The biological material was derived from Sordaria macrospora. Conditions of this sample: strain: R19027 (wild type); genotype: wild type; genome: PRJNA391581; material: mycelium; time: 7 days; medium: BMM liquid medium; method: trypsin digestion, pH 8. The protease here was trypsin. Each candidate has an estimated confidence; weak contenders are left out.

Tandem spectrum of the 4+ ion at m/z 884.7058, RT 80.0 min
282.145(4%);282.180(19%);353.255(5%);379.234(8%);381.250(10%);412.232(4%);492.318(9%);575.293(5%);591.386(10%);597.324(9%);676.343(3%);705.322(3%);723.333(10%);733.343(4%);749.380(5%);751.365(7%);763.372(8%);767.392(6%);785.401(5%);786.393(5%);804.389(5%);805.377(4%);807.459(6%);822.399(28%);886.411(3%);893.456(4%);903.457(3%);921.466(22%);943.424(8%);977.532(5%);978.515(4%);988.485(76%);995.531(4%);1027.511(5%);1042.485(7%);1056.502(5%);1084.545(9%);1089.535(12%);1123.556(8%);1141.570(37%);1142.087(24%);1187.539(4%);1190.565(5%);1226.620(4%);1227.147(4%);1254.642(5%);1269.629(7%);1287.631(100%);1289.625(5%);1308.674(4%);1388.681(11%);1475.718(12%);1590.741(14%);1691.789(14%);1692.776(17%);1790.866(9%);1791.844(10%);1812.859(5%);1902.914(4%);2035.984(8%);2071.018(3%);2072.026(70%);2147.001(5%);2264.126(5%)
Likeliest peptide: VVYSSSQAVYGLPLPAIVTDSTPTTPQSTYGAHK
Estimated probability: 99%
Modified residues: none
Calculated mass: 3534.7882 Da
Mass error: +1.7 ppm
Share of listed intensity explained: 75%
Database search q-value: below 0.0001
Precursor neutral mass: 3534.794 Da
Order not shown by the fragments: V1-Q7, P13-L14, P15-I17, P26-Q27, G31-K34
Assignments:
412.232  y4
575.293  y5
676.343  y6
763.372  y7
988.485  y9
1089.535  y10
1190.565  y11
1287.631  y12
1388.681  y13
1475.718  y14
1590.741  y15
1691.789  y16
1790.866  y17
2072.026  y20
1226.620  y24(2+)
751.365  b7
822.399  b8
921.466  b9
1084.545  b10
1141.570  b11
1254.642  b12
1269.629  y12-H2O
1027.511  y20-H2O(2+)
2264.126  y22-H2O
733.343  b7-H2O
804.389  b8-H2O
805.377  b8-NH3
903.457  b9-H2O
1123.556  b11-H2O
282.180  int. LPA
379.234  int. PLPA
381.250  int. GLPL
492.318  int. PLPAI
591.386  int. PLPAIV
597.324  int. PAIVTD